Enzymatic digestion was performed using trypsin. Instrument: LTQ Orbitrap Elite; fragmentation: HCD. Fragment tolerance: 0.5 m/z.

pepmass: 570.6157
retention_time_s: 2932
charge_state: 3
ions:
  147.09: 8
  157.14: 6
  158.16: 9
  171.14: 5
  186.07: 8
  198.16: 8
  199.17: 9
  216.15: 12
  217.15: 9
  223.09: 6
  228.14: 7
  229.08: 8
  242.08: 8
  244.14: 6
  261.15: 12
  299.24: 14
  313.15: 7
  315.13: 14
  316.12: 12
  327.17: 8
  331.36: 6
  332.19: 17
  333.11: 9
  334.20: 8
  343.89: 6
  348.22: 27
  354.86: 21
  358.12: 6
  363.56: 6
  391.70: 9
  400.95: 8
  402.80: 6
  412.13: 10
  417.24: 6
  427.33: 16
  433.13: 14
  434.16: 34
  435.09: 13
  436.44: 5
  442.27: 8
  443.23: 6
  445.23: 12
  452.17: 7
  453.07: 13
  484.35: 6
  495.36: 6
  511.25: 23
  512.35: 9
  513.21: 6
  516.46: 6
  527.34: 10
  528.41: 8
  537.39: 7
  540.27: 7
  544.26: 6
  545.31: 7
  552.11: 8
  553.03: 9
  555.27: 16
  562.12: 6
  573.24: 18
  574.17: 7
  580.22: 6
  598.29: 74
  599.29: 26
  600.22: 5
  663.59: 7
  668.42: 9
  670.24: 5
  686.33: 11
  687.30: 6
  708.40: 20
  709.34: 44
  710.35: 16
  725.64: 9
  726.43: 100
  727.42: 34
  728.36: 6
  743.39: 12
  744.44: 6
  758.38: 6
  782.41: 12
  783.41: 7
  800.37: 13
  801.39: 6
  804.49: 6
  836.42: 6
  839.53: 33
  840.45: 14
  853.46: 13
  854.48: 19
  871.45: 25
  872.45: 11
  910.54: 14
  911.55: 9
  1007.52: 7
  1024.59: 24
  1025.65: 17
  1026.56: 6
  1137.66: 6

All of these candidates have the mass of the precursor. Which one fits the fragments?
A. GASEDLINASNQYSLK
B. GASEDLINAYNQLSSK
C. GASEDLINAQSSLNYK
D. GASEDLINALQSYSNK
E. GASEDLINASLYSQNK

D
Matched b and y ions: 11 for A, 14 for B, 13 for C, 17 for D and 12 for E.

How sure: 99%
Fragment matches: 147.09 y1, 261.15 y2, 348.22 y3, 511.25 y4, 598.29 y5, 726.43 y6, 839.53 y7, 910.54 y8, 1024.59 y9, 1137.66 y10, 216.15 b3, 573.24 b6, 686.33 b7, 800.37 b8, 871.45 b9, 436.44 b9++, 725.64 b14++, 244.14 y2-NH3, 708.40 y6-H2O, 709.34 y6-NH3, 1007.52 y9-NH3, 198.16 b3-H2O, 327.17 b4-H2O, 442.27 b5-H2O, 555.27 b6-H2O, 668.42 b7-H2O, 391.70 b8-H2O++, 853.46 b9-H2O, 427.33 b9-H2O++, 545.31 a6, 512.35 y4 iso1, 574.17 b6 iso1, 599.29 y5 iso1, 687.30 b7 iso1, 710.35 y6-NH3 iso1, 727.42 y6 iso1, 801.39 b8 iso1, 840.45 y7 iso1, 872.45 b9 iso1, 911.55 y8 iso1, 1025.65 y9 iso1